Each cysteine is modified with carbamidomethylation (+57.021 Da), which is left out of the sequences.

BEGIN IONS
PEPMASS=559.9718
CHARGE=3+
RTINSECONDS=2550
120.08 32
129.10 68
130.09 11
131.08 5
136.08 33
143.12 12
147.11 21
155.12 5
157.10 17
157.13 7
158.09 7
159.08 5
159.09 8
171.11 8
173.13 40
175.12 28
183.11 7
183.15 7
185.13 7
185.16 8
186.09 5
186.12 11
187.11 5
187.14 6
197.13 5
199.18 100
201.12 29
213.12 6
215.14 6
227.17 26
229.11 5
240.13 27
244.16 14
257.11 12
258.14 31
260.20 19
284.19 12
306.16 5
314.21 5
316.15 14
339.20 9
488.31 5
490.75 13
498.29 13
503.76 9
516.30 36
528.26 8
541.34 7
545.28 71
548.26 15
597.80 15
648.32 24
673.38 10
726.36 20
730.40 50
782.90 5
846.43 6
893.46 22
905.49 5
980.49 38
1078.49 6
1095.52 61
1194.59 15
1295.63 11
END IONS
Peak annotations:
175.12 y1
545.28 y4
673.38 y5
730.40 y6
893.46 y7
980.49 y8
490.75 y8^2
1095.52 y9
548.26 y9^2
1194.59 y10
597.80 y10^2
1295.63 y11
648.32 y11^2
726.36 y13^2
782.90 y14^2
227.17 b2
284.19 b3
158.09 y1-17
528.26 y4-17
1078.49 y9-17
199.18 a2
129.10 internal GV-28
143.12 internal IG-28
157.10 internal GV
171.11 internal IG
173.13 internal VT-28
183.11 internal VT-18
186.12 internal GK
201.12 internal VT
240.13 internal GVT-18
258.14 internal GVT
316.15 internal TVD
136.08 imm. Y
Ranking: {"IIGVTVDSYGKPCLR": "99%"}
PTMs: only the fixed ones
Calculated mass: 1676.8920 Da
Share of listed intensity explained: 74%
Backbone bonds with an ion: 12 of 14
From protein: Glycine cleavage system P protein (GDCP, B7G5Z8)
Residues: 330-344
Protein's organism: Phaeodactylum tricornutum
Neutral mass: 1676.894 Da

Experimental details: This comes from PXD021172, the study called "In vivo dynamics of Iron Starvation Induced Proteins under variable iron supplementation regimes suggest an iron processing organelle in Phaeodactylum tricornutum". The sample is from Phaeodactylum tricornutum. Recorded for this sample: material: cells. Digest: trypsin. Instrument: Q Exactive Plus.